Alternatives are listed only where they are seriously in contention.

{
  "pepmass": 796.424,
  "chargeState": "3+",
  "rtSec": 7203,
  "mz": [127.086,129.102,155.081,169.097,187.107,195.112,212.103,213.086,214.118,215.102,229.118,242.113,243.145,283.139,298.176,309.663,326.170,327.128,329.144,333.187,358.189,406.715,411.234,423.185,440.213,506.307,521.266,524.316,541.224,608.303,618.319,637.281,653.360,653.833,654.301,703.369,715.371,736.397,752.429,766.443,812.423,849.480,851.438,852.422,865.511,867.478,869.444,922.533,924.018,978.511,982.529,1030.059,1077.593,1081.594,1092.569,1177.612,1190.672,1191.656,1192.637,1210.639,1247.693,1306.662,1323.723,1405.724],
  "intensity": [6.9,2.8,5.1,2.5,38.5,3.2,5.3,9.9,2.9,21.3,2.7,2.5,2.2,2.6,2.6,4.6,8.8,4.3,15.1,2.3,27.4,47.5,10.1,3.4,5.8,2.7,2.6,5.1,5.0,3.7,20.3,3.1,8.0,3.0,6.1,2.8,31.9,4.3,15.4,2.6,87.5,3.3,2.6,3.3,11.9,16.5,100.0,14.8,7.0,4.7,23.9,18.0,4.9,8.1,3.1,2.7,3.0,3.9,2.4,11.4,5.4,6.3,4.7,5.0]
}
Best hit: none found

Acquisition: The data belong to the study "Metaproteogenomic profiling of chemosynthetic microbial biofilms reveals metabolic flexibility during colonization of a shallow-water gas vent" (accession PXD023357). Conditions of this sample: organism: microbial mat metagenome (Epsilon- and Gammaproteobacteria); material: filamentous microbial biofilm; setting: shallow-water marine gas vent, about 3 m depth; extract: total protein, Laemmli buffer and urea, in-gel trypsin digest; method: label-free nanoLC-MS/MS, C18, Q Exactive HF, data-dependent acquisition. The peptides result from digestion with trypsin.